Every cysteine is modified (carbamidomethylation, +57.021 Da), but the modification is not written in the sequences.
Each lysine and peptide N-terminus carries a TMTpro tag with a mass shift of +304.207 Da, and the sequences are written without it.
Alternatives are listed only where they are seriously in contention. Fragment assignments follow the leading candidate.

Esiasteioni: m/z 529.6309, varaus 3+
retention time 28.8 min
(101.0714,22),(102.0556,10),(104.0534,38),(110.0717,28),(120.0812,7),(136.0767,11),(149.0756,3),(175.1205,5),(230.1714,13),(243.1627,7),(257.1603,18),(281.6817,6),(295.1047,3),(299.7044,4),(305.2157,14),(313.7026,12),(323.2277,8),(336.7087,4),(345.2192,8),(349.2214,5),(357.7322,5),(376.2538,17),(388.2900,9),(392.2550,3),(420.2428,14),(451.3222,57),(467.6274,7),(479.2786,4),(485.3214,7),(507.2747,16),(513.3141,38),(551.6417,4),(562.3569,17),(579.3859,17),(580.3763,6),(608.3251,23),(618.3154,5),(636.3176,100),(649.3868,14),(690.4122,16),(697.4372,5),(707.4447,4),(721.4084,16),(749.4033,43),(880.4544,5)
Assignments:
y1 +K 451.3222
y2 +Q 579.3859
y3 +Q 707.4447
b1 +D 420.2428
b2 +S 507.2747
b3 +E 636.3176
b4 +I 749.4033
b5 +M 880.4544
y2-NH3 562.3569
y2-NH3²⁺ 281.6817
y3-NH3 690.4122
b3-H2O 618.3154
a2 479.2786
a3 608.3251
a4 721.4084
imm. Q 101.0714
imm. E 102.0556
imm. M 104.0534
intact tag 305.2157
Suggested sequence: DSEIMQQK (99%)
PTMs: only the fixed ones | Chemical formula: C55[13C]14H117N13[15N]4O22S | Monoisotopic mass: 1585.8631 Da | Matched intensity: 63% | Backbone bonds with an ion: 7 of 7 | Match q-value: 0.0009 | Order taken from the database: none

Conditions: The sample was taken from Mus musculus. Sample details: material: medial prefrontal cortex. The digesting enzyme was trypsin. The instrument in this experiment was Orbitrap Fusion Lumos.